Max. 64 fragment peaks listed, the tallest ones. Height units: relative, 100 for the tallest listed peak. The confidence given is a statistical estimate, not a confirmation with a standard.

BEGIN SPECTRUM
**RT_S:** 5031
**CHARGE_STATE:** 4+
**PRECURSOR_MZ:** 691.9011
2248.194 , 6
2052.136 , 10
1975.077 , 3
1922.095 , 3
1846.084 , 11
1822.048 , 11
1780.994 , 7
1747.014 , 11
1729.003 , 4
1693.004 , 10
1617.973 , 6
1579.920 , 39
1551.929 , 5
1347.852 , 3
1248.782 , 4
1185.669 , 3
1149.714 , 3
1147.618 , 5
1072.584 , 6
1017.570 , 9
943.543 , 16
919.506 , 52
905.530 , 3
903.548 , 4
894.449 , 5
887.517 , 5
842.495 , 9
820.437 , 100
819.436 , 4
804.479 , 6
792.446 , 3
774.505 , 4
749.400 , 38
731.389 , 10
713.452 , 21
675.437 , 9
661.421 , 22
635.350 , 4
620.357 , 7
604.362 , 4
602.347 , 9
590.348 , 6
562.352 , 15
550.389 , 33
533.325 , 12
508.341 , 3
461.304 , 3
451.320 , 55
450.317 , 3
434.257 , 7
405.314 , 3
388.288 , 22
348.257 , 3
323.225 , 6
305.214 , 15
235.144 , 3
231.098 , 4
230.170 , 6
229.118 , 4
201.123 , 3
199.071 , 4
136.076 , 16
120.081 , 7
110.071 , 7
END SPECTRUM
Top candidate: (+304.21)-EVSEAVVEK(+304.21)LETEYVK(+304.21) [99%]
Mods: a TMTpro tag on the N-terminus, a TMTpro tag on K9 and a TMTpro tag on K16 | Chemical formula: C106[13C]21H209N21[15N]6O39 | Calculated monoisotopic mass: 2763.5728 Da | Precursor error: +0.9 ppm | Protein match: Heparan sulfate proteoglycan 2 (Hspg2, F1LTJ5) | Location: 110-125 | Protein's organism: Rattus norvegicus | Measured neutral mass: 2763.575 Da
Peaks accounted for:
136.076	immonium Y
201.123	internal VE-CO
229.118	internal VE
231.098	internal ET
305.214	tag ion
434.257	b1
451.320	y1
533.325	b2
550.389	y2
562.352	internal EK(+304.21)
602.347	b3-H2O
620.357	b3
661.421	internal VEK(+304.21)
675.437	internal EK(+304.21)L
713.452	y3
731.389	b4-H2O
749.400	b4
774.505	internal VEK(+304.21)L
792.446	a5
804.479	internal EK(+304.21)LE
820.437	b5
842.495	y4
919.506	b6
943.543	y5
1017.570	b13-H2O^2
1072.584	y6
1147.618	b8
1185.669	y7
1551.929	a9
1579.920	b9
1617.973	y8
1693.004	b10
1729.003	y9-H2O
1747.014	y9
1822.048	b11
1846.084	y10
2052.136	b13

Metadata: In terms of species, the sample is from Rattus norvegicus. Sample conditions: material: hippocampus; time: aged (70 weeks old at start); tmt mix: ethanol gavage and water gavage rats; fraction: 21. Proteins were proteolysed with trypsin. Instrument: Q Exactive HF.